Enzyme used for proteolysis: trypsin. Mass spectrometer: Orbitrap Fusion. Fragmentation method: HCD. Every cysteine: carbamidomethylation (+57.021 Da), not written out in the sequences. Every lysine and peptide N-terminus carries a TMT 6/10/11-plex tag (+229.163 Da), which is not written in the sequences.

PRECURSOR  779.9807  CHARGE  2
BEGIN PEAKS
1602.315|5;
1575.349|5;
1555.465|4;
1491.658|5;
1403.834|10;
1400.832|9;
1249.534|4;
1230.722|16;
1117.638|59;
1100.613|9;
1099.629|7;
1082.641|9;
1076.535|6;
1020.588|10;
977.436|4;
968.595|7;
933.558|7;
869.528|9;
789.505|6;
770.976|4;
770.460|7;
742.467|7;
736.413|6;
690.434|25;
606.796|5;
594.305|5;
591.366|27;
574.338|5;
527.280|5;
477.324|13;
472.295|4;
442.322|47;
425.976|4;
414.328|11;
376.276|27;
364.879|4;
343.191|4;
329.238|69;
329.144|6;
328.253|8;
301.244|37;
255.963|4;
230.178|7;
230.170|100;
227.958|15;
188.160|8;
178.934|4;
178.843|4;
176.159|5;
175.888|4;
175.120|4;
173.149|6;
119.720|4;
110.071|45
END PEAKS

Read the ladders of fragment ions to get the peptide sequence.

For the precursor at m/z 779.9807 in charge state 2+, the neutral mass is 1557.947 Da.

Start at 19.018 (water plus a proton) and follow the y series from the C-terminus:
y1 376.276: +357.258 = K(+229.16)
y2 477.324: +101.048 = T
y3 591.366: +114.042 = N
y4 690.434: +99.068 = V
y5 789.505: +99.071 = V
y7 933.558: +144.053 = tentatively G + S, order unknown
y8 1020.588: +87.030 = S
y9 1117.638: +97.050 = P
y10 1230.722: +113.084 = L/I
Between the last y ion and the whole peptide (MH+): 328.23 = V with the terminal +229.16

b series from the N-terminal end, starting value H+ (1.007):
b1 329.238: +328.231 = V with the terminal +229.16
b2 442.322: +113.084 = L/I
b? 770.460: +328.138 = a gap, not read here
b? 869.528: +99.068 = V
b? 968.595: +99.067 = V
b? 1082.641: +114.046 = N
Remainder from the last b ion to MH+ minus water: 458.30 = tentatively K(+229.16) + T, order unknown

What the steps support is VLPS<gap 144.053>VVNTK; they leave the rest open. Leu and Ile weigh the same, so both are written L.

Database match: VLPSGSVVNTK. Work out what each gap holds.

144.053: GS, 144.053 by calculation
The peptide's calculated mass is 1557.950 Da.

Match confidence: 0.99
Annotated peaks: [(376.28, "y(1)"), (477.32, "y(2)"), (591.37, "y(3)"), (690.43, "y(4)"), (789.51, "y(5)"), (933.56, "y(7)"), (1020.59, "y(8)"), (1117.64, "y(9)"), (1230.72, "y(10)"), (329.24, "b(1)"), (442.32, "b(2)"), (770.46, "b(6)"), (869.53, "b(7)"), (968.60, "b(8)"), (1082.64, "b(9)"), (574.34, "y(3)-17"), (1099.63, "y(9)-18"), (1100.61, "y(9)-17"), (301.24, "a(1)"), (414.33, "a(2)"), (742.47, "a(6)"), (770.98, "precursor-18^2"), (329.14, "PSGS internal"), (527.28, "PSGSVV internal"), (230.17, "cleaved tag")]